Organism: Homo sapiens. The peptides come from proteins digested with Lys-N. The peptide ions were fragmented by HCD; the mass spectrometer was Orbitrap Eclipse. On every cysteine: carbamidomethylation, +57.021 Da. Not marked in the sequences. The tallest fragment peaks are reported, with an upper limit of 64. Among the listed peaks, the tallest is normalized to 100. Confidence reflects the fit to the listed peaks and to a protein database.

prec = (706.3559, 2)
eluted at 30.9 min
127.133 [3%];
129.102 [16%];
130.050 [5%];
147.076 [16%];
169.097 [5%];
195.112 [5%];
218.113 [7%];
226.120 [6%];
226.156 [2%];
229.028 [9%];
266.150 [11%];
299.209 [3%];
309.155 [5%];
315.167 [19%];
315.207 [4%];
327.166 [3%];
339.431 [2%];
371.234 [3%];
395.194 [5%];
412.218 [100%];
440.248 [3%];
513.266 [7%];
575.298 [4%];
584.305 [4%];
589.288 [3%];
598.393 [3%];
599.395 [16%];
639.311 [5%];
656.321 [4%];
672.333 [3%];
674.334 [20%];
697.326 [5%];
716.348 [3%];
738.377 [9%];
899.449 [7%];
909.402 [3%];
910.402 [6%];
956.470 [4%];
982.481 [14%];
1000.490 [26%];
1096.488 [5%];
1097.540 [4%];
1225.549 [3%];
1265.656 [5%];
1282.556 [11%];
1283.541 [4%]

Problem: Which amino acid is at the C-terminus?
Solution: Q (glutamine).

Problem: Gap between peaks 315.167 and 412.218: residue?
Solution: The peaks are 97.051 apart, matching proline (P) with residue mass 97.053.

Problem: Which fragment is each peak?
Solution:
147.08  y_1+ +Q
218.11  y_2+ +A
315.17  y_3+ +P
412.22  y_4+ +P
513.27  y_5+ +T
738.38  y_7+ +PQ
371.23  b_3+ +KEL
674.33  b_6+ +SSE
899.45  b_8+ +PQ
1000.49  b_9+ +T
1097.54  b_10+ +P
130.05  y_1-NH3+
395.19  y_4-NH3+
440.25  b_4-H2O+
656.32  b_6-H2O+
982.48  b_9-H2O+
589.29  b_11-NH3++
169.10  int PA
195.11  int PP
226.12  int PQ
266.15  int PPA
309.16  int PQT-H2O
327.17  int PQT

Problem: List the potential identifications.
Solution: KELSSEPQTPPAQ
How sure: confident, 99%
Runners-up: none close

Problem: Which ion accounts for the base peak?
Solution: Peak at m/z 412.218, assigned y_4+: the last 4 residues (PPAQ), charge 1+.